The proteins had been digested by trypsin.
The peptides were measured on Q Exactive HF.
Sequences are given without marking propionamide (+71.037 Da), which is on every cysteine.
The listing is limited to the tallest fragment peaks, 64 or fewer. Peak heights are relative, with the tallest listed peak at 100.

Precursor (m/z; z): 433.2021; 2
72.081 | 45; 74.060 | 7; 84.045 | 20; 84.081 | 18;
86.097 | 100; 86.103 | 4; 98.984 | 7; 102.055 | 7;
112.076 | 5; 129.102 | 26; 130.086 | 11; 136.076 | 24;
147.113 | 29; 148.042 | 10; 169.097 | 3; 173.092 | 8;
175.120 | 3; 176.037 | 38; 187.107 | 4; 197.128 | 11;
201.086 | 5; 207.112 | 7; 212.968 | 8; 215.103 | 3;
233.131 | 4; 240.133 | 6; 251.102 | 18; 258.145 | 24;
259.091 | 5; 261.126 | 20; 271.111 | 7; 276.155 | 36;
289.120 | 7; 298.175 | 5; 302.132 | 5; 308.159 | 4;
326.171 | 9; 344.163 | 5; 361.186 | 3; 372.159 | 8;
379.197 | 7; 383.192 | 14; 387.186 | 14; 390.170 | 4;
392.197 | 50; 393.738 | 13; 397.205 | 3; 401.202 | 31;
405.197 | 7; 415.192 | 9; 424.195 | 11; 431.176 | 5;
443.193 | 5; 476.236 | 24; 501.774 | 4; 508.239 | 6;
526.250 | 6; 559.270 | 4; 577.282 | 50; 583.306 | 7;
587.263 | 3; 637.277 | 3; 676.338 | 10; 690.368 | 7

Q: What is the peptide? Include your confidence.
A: (+27.99)-M(+15.99)LTAEEK
Reliability: highly likely, 90%

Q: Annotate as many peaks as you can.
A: {"y1": 147.113, "y2": 276.155, "y3": 405.197, "y4": 476.236, "y5": 577.282, "y6": 690.368, "b1": 176.037, "b2": 289.120, "b3": 390.170, "y1-18": 129.102, "y1-17": 130.086, "y2-18": 258.145, "y3-18": 387.186, "y5-18": 559.270, "b2-18": 271.111, "b3-64": 326.171, "b3-18": 372.159, "b4-64": 397.205, "b4-18": 443.193, "b5-64": 526.250, "a1": 148.042, "a2": 261.126, "precursor-64^2": 401.202, "precursor-18^2": 424.195, "int(TA)": 173.092, "int(AE)": 201.086, "int(EE)": 259.091, "int(TAE)": 302.132, "int(TAEE)": 431.176, "imm T": 74.060, "imm E-18": 84.045, "imm K-17": 84.081, "imm L/I": 86.097, "imm E": 102.055}

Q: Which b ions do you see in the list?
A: b1, b2 and b3.

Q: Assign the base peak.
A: mz=86.097; ion=imm L/I; description=the immonium ion of leucine or isoleucine